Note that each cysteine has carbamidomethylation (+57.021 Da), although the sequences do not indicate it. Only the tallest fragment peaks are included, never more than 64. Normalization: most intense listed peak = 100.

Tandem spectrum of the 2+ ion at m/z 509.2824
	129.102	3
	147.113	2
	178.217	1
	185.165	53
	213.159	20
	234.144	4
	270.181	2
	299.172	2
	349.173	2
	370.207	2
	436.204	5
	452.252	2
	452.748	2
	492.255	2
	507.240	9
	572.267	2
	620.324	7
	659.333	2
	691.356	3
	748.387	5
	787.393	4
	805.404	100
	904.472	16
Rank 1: IVGGALASDSK, probability 0.99
PTMs: none | Elemental formula: C43H76N12O16 | Calculated mass: 1016.5502 Da | Error: +0.0 ppm | Precursor neutral mass: 1016.550 Da | Order not fixed by the main ion series: none
Peak assignments: {"y1": 147.11, "y2": 234.14, "y3": 349.17, "y4": 436.20, "y5": 507.24, "y6": 620.32, "y7": 691.36, "y8": 748.39, "y9": 805.40, "y10": 904.47, "b2": 213.16, "b3": 270.18, "y1-H2O": 129.10, "y9-H2O": 787.39, "a2": 185.17, "int(GGAL)": 299.17}

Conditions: The sample: run type: standard; material: synthetic tryptic peptide pool. Fragment spectra were generated by HCD and measured on Orbitrap Fusion ETD. The sample consists of synthetic peptides.